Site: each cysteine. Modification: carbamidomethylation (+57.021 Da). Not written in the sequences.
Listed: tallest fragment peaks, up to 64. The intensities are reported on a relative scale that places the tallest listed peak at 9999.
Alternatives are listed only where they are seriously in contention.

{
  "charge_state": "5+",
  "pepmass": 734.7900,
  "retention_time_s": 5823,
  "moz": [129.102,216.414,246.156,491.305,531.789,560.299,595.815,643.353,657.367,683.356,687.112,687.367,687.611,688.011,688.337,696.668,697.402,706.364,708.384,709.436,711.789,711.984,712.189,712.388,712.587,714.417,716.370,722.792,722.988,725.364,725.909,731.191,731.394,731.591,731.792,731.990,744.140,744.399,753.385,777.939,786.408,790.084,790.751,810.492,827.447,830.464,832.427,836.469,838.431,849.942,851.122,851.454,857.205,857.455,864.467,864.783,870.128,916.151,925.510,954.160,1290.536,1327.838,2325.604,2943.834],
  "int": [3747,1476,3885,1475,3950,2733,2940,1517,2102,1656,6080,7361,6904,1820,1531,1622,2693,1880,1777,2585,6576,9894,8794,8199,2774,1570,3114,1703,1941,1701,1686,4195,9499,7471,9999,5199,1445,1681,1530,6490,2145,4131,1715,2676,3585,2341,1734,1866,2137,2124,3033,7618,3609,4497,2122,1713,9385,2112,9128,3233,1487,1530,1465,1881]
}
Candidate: DLRAQLLDHGALFHRQEDQLATLQQQLREAR (fairly confident, 90%)
Precursor error: -3.0 ppm
Share of listed intensity explained: 58%
Backbone bonds with an ion: 10 of 30
From protein: Rab GTPase-binding effector protein 1 isoform X1 (LOC113502180, A0A7E5WFD3)
Protein positions: 390-420
Organism: Trichoplusia ni
Peak labels: 246.156: y2 | 657.367: y11++ | 777.939: y13++ | 827.447: y20+++ | 851.122: y21+++ | 870.128: y22+++ | 954.160: y24+++ | 711.789: y30^5 | 697.402: b6 | 925.510: b8 | 531.789: b9++ | 560.299: b10++ | 595.815: b11++ | 786.408: b20+++ | 643.353: b12-H2O++ | 731.191: precursor-H2O^5 | 731.394: precursor-NH3^5 | 711.984: y30^5 isotope | 712.189: y30^5 2nd isotope | 712.388: y30^5 3rd isotope | 731.591: precursor-NH3^5 isotope | 731.792: precursor-NH3^5 2nd isotope | 731.990: precursor-NH3^5 3rd isotope | 851.454: y21+++ isotope

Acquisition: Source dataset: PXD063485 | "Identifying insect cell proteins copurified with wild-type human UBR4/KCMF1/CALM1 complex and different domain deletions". The sample is from Trichoplusia ni. Sample conditions: strain: High Five cells; material: purified recombinant human UBR4/KCMF1/CALM1 complex with copurified insect proteins; extract: HisTrap affinity and size-exclusion purification. Proteolytic enzyme: Asp-N. Instrument and fragmentation method: Orbitrap Exploris 480, HCD.